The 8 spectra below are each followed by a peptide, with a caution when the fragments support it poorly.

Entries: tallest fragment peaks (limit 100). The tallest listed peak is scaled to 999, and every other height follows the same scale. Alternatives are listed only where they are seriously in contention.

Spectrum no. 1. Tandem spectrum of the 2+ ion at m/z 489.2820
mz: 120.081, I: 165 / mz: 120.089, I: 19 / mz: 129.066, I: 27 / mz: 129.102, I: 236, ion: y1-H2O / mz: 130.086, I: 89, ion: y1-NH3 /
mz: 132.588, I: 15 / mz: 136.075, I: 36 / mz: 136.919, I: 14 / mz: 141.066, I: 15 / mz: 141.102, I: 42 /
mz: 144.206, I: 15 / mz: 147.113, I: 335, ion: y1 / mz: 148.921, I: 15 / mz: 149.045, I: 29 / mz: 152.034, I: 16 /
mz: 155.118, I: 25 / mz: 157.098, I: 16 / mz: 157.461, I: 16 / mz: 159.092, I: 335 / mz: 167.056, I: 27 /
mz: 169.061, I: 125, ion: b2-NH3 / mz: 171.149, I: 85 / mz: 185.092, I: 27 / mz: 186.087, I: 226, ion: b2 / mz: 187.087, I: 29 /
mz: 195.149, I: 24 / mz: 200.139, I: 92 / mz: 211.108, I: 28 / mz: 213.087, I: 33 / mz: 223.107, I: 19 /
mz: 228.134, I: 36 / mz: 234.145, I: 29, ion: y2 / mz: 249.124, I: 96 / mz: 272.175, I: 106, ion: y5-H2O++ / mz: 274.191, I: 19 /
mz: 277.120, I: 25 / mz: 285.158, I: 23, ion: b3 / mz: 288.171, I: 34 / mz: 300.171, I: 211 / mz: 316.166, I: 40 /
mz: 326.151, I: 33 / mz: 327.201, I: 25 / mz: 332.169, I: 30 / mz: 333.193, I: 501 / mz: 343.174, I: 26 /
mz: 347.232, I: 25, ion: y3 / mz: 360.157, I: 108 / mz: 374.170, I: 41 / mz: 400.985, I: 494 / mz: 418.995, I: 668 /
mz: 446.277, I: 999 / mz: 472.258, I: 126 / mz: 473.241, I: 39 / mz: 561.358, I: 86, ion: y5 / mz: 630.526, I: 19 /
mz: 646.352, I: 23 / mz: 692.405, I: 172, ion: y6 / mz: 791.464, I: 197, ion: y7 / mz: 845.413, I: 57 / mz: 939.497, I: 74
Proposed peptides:
  GQVMTLLSK via the M+1 peak (prob. 0.99)
Modified residues: none
Intensity explained: 25%
Backbone bonds with an ion: 6 of 8
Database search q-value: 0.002
Source protein: RecQ-mediated genome instability protein 1 (LOC113503646, A0A7E5WL50)
Order not fixed by the main ion series: G1-Q2, T5-L6

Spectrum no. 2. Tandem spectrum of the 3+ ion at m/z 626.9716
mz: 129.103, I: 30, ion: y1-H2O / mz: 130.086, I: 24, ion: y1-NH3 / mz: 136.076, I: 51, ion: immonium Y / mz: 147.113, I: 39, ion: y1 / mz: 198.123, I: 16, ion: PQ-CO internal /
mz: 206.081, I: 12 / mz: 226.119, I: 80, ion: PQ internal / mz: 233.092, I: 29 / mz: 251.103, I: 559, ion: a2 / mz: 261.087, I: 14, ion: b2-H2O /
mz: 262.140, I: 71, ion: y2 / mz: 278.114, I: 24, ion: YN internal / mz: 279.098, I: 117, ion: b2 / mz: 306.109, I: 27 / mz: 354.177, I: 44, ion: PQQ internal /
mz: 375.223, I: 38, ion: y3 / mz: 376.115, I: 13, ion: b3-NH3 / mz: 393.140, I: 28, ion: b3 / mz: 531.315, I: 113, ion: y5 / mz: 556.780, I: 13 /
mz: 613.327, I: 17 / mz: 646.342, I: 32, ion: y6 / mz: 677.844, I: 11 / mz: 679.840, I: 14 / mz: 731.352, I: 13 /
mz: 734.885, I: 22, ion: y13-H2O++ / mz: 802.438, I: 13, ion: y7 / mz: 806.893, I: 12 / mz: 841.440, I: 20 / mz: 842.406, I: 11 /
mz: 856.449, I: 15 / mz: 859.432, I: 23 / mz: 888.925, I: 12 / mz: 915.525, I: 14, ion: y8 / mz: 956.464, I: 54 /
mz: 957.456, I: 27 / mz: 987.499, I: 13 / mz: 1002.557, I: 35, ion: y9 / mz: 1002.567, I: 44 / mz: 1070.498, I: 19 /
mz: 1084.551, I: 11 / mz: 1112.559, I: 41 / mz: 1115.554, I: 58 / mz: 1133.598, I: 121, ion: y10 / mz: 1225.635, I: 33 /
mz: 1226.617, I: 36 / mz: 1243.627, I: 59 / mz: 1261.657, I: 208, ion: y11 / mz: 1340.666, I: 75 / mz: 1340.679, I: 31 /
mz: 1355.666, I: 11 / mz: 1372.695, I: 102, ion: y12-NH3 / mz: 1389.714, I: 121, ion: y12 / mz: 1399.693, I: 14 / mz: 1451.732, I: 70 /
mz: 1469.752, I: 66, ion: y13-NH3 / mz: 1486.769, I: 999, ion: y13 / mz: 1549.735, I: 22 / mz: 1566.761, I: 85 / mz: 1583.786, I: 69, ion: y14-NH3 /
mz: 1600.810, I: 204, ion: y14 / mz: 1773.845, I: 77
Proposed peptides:
  DYNPQQMSLRN[+0.9840]GVLDK (prob. 0.99)
Modified residues: deamidation on N11
Intensity explained: 76%
Backbone bonds with an ion: 13 of 15
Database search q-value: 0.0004
Source protein: histidine--tRNA ligase (LOC113508450, A0A7E5X2A1)
Order not fixed by the main ion series: D1-Y2, G12-V13

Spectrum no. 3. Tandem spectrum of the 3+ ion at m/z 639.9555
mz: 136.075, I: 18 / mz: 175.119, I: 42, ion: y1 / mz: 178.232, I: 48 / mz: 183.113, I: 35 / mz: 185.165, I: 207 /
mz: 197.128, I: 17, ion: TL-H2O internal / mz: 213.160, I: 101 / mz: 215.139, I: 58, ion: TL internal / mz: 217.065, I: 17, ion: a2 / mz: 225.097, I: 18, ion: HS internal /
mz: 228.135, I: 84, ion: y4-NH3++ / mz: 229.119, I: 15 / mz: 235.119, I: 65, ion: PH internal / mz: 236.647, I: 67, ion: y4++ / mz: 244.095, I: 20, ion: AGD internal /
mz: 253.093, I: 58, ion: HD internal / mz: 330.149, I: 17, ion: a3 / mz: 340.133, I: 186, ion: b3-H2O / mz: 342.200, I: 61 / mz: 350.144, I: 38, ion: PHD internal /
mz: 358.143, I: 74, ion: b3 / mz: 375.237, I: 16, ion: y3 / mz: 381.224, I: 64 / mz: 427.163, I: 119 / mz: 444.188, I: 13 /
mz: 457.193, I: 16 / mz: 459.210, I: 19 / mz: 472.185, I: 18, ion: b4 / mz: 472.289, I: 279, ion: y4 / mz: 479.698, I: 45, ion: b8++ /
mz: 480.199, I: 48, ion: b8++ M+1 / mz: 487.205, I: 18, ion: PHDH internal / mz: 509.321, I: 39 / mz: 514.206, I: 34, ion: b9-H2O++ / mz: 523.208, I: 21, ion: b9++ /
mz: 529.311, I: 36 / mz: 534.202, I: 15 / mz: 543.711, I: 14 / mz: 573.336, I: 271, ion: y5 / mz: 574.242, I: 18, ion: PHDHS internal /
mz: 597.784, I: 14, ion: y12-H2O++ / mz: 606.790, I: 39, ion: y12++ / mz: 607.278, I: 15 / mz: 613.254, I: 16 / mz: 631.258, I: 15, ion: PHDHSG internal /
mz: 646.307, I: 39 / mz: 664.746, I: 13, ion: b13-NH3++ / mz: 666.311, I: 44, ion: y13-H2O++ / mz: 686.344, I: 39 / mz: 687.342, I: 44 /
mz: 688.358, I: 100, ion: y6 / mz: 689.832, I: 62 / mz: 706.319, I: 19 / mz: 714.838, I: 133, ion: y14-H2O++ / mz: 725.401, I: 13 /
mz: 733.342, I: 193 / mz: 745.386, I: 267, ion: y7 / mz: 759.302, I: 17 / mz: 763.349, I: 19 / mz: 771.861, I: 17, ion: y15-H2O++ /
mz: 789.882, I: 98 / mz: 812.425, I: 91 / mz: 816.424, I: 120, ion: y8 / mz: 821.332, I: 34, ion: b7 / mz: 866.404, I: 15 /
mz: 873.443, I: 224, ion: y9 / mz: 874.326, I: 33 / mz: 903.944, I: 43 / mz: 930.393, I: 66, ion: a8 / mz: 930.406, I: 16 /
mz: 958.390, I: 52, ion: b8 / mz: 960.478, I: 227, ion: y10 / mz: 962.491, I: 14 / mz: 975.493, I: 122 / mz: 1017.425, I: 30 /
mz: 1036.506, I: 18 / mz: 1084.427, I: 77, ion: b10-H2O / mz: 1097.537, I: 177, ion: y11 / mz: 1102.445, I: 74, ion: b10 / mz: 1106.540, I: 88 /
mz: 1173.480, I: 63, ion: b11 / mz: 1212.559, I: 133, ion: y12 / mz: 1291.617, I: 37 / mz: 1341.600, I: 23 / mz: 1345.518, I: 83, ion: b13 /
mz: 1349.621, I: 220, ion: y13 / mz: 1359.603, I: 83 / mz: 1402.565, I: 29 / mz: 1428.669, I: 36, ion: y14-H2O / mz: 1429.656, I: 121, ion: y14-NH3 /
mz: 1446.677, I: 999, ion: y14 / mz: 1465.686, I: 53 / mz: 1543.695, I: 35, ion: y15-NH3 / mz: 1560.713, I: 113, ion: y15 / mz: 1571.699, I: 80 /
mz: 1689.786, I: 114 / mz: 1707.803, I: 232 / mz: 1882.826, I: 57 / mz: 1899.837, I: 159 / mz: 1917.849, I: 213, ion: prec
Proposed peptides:
  C[+39.9949]TLNPHDHSGAGDTPISR (prob. 0.70)

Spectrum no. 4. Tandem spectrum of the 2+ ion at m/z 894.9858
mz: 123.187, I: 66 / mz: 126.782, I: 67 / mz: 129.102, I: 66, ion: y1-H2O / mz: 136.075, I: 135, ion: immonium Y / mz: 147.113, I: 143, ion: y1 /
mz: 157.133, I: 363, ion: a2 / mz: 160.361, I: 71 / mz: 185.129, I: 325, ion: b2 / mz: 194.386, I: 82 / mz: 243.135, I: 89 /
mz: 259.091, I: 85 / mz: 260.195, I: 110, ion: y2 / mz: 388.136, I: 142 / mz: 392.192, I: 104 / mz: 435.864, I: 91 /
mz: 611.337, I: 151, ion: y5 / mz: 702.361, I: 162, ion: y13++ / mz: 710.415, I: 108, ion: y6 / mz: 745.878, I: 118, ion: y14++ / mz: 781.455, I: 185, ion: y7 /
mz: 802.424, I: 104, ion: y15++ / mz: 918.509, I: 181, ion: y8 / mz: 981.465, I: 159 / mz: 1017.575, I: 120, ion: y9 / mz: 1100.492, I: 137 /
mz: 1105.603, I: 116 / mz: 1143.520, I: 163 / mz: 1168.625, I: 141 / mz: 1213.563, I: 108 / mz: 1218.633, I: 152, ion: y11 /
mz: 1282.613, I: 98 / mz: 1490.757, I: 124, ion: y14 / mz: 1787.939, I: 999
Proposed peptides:
  AILSNANSVHAVSTYLK via the M+1 peak (prob. 0.99)
Modified residues: none
Intensity explained: 48%
Backbone bonds with an ion: 11 of 16
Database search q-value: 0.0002
Source protein: L-lactate dehydrogenase (LOC113506948, A0A5H1ZR53)
Order not fixed by the main ion series: A1-I2, N5-A6, N7-S8, S13-Y15

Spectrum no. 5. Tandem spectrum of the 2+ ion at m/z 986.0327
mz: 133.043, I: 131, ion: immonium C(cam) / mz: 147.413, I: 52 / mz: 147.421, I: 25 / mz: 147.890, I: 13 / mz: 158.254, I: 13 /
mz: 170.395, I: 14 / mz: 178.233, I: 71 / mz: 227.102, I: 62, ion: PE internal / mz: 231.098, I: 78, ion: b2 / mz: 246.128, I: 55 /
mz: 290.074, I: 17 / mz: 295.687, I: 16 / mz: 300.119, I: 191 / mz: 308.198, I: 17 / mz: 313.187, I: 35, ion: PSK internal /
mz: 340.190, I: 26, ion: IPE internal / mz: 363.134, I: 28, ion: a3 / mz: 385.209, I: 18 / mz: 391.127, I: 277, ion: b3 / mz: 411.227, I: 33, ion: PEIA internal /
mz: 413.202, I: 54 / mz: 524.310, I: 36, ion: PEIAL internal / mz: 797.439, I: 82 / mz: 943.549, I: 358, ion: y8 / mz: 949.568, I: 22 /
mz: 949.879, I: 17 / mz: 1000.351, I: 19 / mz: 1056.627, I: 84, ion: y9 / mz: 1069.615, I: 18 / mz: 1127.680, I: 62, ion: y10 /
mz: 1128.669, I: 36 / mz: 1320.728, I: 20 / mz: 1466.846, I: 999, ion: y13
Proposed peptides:
  TEC[+57.0215]IPEIALPSKLEELK via the M+1 peak (prob. 0.90)
Modified residues: carbamidomethylation on C3
Intensity explained: 74%
Backbone bonds with an ion: 6 of 16
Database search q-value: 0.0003
Order not fixed by the main ion series: T1-E2, P5-I7, P10-K17

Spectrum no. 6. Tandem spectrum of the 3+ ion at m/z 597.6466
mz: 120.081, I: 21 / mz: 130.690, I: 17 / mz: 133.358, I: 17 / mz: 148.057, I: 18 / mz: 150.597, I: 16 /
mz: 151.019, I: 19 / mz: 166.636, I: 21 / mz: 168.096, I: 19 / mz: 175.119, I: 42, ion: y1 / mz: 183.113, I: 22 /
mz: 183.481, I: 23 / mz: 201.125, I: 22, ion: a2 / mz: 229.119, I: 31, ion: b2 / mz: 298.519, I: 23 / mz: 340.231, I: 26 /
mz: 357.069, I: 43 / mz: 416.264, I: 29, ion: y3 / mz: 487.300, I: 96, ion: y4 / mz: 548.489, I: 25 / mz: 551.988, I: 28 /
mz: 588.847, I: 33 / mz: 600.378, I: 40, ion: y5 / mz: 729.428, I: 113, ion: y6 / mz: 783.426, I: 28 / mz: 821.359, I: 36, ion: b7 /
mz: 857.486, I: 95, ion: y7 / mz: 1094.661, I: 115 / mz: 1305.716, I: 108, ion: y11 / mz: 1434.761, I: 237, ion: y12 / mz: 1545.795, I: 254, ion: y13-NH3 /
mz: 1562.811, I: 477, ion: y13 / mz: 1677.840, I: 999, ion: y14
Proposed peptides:
  IDQEEALLQELAQLR, carrying a sodium ion in place of a proton (+21.982 Da) at an undetermined site (prob. 0.90)
Source protein: Eukaryotic translation initiation factor 2A (LOC113492764, A0A7E5VD70)

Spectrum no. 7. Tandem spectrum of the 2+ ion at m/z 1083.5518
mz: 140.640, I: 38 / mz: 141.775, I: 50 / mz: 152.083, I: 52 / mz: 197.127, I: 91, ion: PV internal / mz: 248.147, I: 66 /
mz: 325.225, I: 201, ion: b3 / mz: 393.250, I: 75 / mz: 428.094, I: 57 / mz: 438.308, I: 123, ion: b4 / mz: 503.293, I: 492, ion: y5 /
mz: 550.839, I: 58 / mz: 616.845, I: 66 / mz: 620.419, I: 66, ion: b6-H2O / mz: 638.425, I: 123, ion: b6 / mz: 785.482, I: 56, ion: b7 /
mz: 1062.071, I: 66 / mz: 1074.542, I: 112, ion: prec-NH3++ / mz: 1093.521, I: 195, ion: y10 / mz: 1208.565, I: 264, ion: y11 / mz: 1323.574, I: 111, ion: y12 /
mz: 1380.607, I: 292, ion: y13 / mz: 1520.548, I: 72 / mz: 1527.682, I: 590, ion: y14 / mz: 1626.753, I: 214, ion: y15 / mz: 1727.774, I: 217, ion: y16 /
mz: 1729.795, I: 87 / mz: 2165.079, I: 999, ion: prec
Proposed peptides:
  KPVLTVFGN[+0.9840]DYNTPDGTGIR via the M+1 peak (prob. 0.90)
Modified residues: deamidation on N9
Intensity explained: 86%
Backbone bonds with an ion: 9 of 19
Source protein: UDP-glucose 4-epimerase (LOC113503711, A0A7E5WLG4)
Order not fixed by the main ion series: K1-V3, Y11-D15, G16-R20

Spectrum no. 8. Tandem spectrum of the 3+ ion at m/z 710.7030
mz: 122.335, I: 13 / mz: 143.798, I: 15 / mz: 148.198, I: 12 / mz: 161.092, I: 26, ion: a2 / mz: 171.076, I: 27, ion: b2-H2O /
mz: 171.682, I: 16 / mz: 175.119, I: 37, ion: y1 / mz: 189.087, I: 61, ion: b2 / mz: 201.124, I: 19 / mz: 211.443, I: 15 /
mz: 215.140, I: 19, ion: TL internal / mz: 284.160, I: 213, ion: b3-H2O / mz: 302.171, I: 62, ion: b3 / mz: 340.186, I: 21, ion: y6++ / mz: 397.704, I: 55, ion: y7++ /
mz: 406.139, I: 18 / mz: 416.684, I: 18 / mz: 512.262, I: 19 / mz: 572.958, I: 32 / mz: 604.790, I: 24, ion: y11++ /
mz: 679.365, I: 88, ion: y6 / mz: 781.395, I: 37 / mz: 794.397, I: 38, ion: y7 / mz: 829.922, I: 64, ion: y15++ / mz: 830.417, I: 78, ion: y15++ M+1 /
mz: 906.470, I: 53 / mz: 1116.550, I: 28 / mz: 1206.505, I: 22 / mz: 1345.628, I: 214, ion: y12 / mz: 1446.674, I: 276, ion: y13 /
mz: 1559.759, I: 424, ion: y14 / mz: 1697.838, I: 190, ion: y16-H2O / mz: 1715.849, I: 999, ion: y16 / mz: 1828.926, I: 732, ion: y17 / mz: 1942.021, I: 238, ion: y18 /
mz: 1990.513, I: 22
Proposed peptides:
  STLLGVLTHGELDN[+0.9840]GRGYAR (prob. 0.99)
Modified residues: deamidation on N14
Intensity explained: 92%
Backbone bonds with an ion: 11 of 19
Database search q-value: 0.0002
Order not fixed by the main ion series: S1-T2, G10-D13, G15-A19

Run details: The study covers Spodoptera frugiperda and Trichoplusia ni. Digestion of the proteins employed trypsin. Multiply charged fragments may be listed at their singly charged m/z, since the data were charge-deconvoluted.